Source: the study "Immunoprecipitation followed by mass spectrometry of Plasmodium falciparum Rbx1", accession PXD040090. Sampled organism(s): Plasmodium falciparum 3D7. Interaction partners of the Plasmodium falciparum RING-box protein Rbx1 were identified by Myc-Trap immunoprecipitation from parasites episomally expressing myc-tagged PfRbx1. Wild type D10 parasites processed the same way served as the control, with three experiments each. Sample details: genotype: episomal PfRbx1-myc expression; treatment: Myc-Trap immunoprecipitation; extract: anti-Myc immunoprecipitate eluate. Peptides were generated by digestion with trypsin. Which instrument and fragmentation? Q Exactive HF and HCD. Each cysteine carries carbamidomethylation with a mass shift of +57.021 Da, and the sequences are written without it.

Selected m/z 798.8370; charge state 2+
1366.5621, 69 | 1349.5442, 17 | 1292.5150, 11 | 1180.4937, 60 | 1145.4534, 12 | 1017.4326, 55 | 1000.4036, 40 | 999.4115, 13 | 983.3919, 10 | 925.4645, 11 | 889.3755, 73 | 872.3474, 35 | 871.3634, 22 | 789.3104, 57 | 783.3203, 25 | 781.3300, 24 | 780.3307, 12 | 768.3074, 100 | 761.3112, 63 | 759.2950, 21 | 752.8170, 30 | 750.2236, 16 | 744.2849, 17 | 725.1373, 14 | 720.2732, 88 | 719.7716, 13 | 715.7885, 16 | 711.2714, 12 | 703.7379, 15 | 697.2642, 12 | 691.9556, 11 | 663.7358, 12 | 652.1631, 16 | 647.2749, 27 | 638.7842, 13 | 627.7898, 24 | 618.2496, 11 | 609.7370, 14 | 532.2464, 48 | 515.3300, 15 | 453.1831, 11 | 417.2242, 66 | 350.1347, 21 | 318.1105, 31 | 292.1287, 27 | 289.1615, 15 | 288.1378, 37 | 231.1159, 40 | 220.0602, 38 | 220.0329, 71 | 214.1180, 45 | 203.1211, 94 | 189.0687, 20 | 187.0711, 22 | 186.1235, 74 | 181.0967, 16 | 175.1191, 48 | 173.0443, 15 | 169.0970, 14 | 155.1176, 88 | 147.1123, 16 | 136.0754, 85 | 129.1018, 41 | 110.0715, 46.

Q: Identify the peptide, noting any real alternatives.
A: VMGEYQQNDDQNR (0.99)

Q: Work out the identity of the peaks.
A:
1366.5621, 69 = y11 | 1349.5442, 17 = y11-NH3 | 1292.5150, 11 = y10-NH3 | 1180.4937, 60 = y9 | 1145.4534, 12 = ? | 1017.4326, 55 = y8 | 1000.4036, 40 = y8-NH3 | 999.4115, 13 = ? | 983.3919, 10 = ? | 925.4645, 11 = ? | 889.3755, 73 = y7 | 872.3474, 35 = y7-NH3 | 871.3634, 22 = y7-H2O | 789.3104, 57 = ? | 783.3203, 25 = ? | 781.3300, 24 = ? | 780.3307, 12 = ? | 768.3074, 100 = ? | 761.3112, 63 = y6 | 759.2950, 21 = ? | 752.8170, 30 = ? | 750.2236, 16 = ? | 744.2849, 17 = y6-NH3 | 725.1373, 14 = ? | 720.2732, 88 = ? | 719.7716, 13 = ? | 715.7885, 16 = ? | 711.2714, 12 = ? | 703.7379, 15 = ? | 697.2642, 12 = ? | 691.9556, 11 = ? | 663.7358, 12 = ? | 652.1631, 16 = ? | 647.2749, 27 = y5 | 638.7842, 13 = ? | 627.7898, 24 = ? | 618.2496, 11 = ? | 609.7370, 14 = ? | 532.2464, 48 = y4 | 515.3300, 15 = ? | 453.1831, 11 = ? | 417.2242, 66 = y3 | 350.1347, 21 = internal GEY | 318.1105, 31 = internal MGE | 292.1287, 27 = internal YQ | 289.1615, 15 = y2 | 288.1378, 37 = b3 | 231.1159, 40 = b2 | 220.0602, 38 = ? | 220.0329, 71 = ? | 214.1180, 45 = ? | 203.1211, 94 = a2 | 189.0687, 20 = internal MG | 187.0711, 22 = internal GE | 186.1235, 74 = ? | 181.0967, 16 = ? | 175.1191, 48 = y1 | 173.0443, 15 = ? | 169.0970, 14 = ? | 155.1176, 88 = ? | 147.1123, 16 = ? | 136.0754, 85 = Y immonium | 129.1018, 41 = ? | 110.0715, 46 = ?.

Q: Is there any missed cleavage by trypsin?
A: None.